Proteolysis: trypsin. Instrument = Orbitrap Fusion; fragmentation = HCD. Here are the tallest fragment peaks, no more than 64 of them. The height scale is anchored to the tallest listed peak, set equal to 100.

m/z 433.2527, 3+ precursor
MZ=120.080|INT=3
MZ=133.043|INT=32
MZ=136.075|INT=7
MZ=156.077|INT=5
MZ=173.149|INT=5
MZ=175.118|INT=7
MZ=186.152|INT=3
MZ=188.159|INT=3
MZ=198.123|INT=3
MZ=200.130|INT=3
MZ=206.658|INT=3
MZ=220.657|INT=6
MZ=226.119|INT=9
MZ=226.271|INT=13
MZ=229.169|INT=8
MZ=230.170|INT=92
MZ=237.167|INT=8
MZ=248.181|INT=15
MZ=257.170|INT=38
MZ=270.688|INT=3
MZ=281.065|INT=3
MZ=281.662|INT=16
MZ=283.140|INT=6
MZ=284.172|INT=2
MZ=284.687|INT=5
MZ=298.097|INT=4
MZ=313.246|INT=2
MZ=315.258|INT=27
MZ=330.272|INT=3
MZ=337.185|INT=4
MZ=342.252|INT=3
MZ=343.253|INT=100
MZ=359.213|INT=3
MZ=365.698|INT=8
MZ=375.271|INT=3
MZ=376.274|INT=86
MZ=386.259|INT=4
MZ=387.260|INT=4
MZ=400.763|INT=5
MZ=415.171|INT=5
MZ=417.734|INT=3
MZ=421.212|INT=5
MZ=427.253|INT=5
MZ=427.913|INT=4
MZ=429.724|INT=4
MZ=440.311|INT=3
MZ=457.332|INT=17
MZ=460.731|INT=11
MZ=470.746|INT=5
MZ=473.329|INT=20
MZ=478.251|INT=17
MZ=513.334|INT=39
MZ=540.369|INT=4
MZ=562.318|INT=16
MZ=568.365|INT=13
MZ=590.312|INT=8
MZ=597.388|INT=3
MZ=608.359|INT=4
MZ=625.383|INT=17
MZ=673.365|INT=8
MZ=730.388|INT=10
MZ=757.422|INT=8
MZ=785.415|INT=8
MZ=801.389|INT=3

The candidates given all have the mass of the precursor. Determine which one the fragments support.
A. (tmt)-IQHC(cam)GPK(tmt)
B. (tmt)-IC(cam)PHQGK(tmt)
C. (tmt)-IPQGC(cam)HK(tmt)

C, sequence (tmt)-IPQGC(cam)HK(tmt). In terms of matched b and y ions, the counts are 5 for A, 3 for B and 14 for C.

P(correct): 99%
Interpreted peaks: b1 = 343.253, tag ion = 230.170, y1 = 376.274, y2 = 513.334, y2++ = 257.170, immonium C(cam) = 133.043, a1 = 315.258, y6++ = 478.251, b4 = 625.383, b3 = 568.365, y4 = 730.388, int PQ = 226.119, a5 = 757.422, b5 = 785.415, y4++ = 365.698, y3 = 673.365, int PQG = 283.140, y5-NH3++ = 421.212, precursor-H2O+++ = 427.253, y3++ = 337.185, int C(cam)H = 298.097, y5++ = 429.724, a3 = 540.369, b4-NH3 = 608.359, b2 = 440.311, a4 = 597.388, int PQ-CO = 198.123